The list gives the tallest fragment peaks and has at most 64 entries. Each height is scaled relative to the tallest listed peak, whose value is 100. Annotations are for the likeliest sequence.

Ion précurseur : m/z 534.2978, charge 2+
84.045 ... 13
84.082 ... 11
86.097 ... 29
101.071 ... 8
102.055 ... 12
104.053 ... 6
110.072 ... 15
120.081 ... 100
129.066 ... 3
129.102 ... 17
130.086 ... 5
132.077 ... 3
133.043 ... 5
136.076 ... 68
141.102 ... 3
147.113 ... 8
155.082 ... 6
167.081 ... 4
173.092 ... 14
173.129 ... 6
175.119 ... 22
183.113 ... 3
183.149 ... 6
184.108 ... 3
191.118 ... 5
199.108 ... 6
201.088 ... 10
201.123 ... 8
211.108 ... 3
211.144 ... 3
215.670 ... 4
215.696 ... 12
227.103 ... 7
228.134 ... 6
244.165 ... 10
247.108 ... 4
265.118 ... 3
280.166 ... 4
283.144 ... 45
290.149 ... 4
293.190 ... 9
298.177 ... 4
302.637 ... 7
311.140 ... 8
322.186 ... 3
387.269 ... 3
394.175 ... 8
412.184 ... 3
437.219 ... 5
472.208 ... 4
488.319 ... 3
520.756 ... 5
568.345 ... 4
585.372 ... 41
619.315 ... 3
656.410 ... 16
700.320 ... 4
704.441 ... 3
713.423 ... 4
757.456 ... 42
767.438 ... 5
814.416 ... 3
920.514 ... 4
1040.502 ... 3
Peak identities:
120.081  immonium F
136.076  immonium Y
283.144  a2
757.456  y7
585.372  y5
86.097  immonium L/I
175.119  y1
656.410  y6
173.092  int(TA)
293.190  y5^2
311.140  b2
394.175  b3-H2O
201.123  int(TV)
155.082  int(TA-H2O)
199.108  int(PT)
173.129  int(TV-CO)
298.177  int(PTV)
247.108  int(YT-H2O)
568.345  y5-NH3
920.514  y8
280.166  int(PTV-H2O)
488.319  y4
412.184  b3
387.269  y3
183.113  int(TV-H2O)
265.118  int(YT)
Leading candidate: FYTAPTVIR
Conf.: almost certain, 99%
Runners-up: none close
Explained intensity: 66%; Precursor neutral mass: 1066.581 Da

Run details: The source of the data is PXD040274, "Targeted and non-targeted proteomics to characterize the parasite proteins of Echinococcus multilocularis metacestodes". The biological material was derived from Echinococcus multilocularis. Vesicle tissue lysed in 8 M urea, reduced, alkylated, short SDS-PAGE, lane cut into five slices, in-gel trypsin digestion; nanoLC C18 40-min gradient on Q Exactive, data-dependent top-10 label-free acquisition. Conditions of this sample: material: metacestode vesicle tissue; method: nanoLC C18, Q Exactive, data-dependent label-free. Proteins were subjected to digestion with trypsin. Fragment ions were generated by HCD.